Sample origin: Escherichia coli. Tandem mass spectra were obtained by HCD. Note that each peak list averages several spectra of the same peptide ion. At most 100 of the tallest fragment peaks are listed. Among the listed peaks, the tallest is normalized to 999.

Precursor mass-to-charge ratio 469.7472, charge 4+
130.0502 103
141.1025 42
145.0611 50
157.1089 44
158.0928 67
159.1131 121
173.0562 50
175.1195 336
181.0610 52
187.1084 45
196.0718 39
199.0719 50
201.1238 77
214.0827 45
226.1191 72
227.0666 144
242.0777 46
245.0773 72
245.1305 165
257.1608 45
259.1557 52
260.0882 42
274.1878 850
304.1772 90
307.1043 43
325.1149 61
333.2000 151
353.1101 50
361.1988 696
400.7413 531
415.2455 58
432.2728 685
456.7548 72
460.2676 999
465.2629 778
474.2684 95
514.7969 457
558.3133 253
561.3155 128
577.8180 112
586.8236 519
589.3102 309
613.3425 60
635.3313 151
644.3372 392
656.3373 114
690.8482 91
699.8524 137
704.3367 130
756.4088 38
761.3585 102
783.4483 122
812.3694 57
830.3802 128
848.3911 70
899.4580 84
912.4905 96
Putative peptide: RFGVEDGSVEGLRAEVR (very high, 99%)
Elemental formula: C79H130N26O27; Calculated monoisotopic mass: 1874.9599 Da; Matched intensity: 87%; Bond coverage: 12 of 16; Residues the ladder does not order: R1-F2, G11-R13, A14-E15
Interpreted peaks: 175.1195 y(1); 274.1878 y(2); 474.2684 y(4); 400.7413 y(7)(2+); 465.2629 y(8)(2+); 514.7969 y(9)(2+); 558.3133 y(10)(2+); 586.8236 y(11)(2+); 644.3372 y(12)(2+); 304.1772 b(2); 361.1988 b(3); 460.2676 b(4); 589.3102 b(5); 704.3367 b(6); 761.3585 b(7); 848.3911 b(8); 157.1089 y(1)-H2O; 158.0928 y(1)-NH3; 257.1608 y(2)-NH3; 613.3425 y(5)-NH3; 783.4483 y(7)-NH3; 912.4905 y(8)-NH3; 577.8180 y(11)-H2O(2+); 635.3313 y(12)-H2O(2+); 699.8524 y(13)-H2O(2+); 830.3802 b(8)-H2O; 333.2000 a(3); 432.2728 a(4); 561.3155 a(5); 145.0611 int(GS); 159.1131 int(SV-CO); 173.0562 int(DG); 187.1084 int(SV); 227.0666 int(ED-H2O); 242.0777 int(DGS-H2O); 245.0773 int(ED); 260.0882 int(DGS)